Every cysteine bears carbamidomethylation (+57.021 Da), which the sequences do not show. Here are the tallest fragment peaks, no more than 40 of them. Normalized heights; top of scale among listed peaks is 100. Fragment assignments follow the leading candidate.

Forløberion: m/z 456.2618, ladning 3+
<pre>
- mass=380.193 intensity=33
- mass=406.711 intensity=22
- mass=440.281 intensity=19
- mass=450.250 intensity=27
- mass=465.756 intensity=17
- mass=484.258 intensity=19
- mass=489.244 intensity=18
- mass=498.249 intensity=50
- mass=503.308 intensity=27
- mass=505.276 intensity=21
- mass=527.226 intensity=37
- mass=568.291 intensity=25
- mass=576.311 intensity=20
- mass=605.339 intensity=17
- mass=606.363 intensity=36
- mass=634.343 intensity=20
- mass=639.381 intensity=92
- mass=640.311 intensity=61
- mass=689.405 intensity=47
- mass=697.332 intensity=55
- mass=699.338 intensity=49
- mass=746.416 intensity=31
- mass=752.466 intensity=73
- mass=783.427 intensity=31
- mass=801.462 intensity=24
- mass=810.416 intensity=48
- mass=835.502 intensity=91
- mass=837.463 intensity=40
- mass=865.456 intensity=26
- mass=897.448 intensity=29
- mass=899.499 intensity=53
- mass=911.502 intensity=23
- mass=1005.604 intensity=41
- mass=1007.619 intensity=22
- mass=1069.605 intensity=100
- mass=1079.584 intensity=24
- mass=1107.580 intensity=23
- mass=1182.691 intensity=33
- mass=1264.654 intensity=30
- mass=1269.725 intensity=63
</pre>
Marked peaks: 639.381 y5 | 752.466 y6 | 899.499 y7 | 450.250 y7(2+) | 1069.605 y9 | 1182.691 y10 | 1269.725 y11 | 865.456 b8 | 1107.580 b10 | 835.502 y7-64 | 1005.604 y9-64 | 801.462 b8-64 | 837.463 a8 | 1079.584 a10 | 380.193 int(LHE) | 527.226 int(M(ox)LHE)
Match: PSIGIM(ox)LHELIK
Confidence: 99%
Formula: C62H107N15O17S; Calculated mass: 1365.7690 Da; Precursor error: -4.0 ppm; Share of listed intensity explained: 52%; From protein: Uridine phosphorylase 1 (Upp1, P52624); Cleavage: one end was not made by the enzyme; Order taken from the database: G4-I5, E9-L10, I11-K12

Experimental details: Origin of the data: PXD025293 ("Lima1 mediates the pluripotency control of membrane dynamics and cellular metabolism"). Taxonomy: Mus musculus. The sample: treatment: proximity-dependent biotinylation of Lima1 interactors; extract: anti-biotin antibody enrichment of biotinylated peptides. Digestion: trypsin. MS/MS acquired on timsTOF Pro. Fragment peaks have been charge-reduced to 1+ wherever their charge could be determined.